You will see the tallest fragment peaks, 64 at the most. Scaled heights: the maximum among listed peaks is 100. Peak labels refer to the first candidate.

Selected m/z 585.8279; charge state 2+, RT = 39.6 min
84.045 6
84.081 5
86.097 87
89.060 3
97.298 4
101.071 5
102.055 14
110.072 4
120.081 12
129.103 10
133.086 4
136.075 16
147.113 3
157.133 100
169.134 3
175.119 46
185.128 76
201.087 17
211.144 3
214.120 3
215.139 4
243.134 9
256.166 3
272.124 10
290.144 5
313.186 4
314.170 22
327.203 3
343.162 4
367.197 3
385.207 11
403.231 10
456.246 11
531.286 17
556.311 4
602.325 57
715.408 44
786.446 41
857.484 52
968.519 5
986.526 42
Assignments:
mz,ion
175.119,y1
290.144,y2
403.231,y3
531.286,y4
602.325,y5
715.408,y6
786.446,y7
857.484,y8
986.526,y9
185.128,b2
314.170,b3
385.207,b4
456.246,b5
968.519,y9-H2O
367.197,b4-H2O
157.133,a2
201.087,internal-EA
215.139,internal-LE-CO
243.134,internal-LE
256.166,internal-AAL
272.124,internal-EAA
313.186,internal-LAQ
327.203,internal-AALA
84.045,imm. E-H2O
86.097,imm. L/I
101.071,imm. Q
102.055,imm. E
Leading candidate: ALEAALAQIDR (confidence 0.99)
PTMs: none | Calculated monoisotopic mass: 1169.6404 Da | Matched intensity: 90% | Protein's organism: Caulobacter vibrioides | Observed mass: 1169.641 Da | Residues whose order the peaks leave open: A1-L2

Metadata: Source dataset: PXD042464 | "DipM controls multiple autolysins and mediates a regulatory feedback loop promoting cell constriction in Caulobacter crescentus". The sample is from Caulobacter vibrioides. Recorded for this sample: strain: NA1000 derivative; material: cells; extract: anti-FLAG co-immunoprecipitation after formaldehyde crosslinking. The peptides result from digestion with trypsin. MS2 spectra: HCD, acquired on Q Exactive Plus.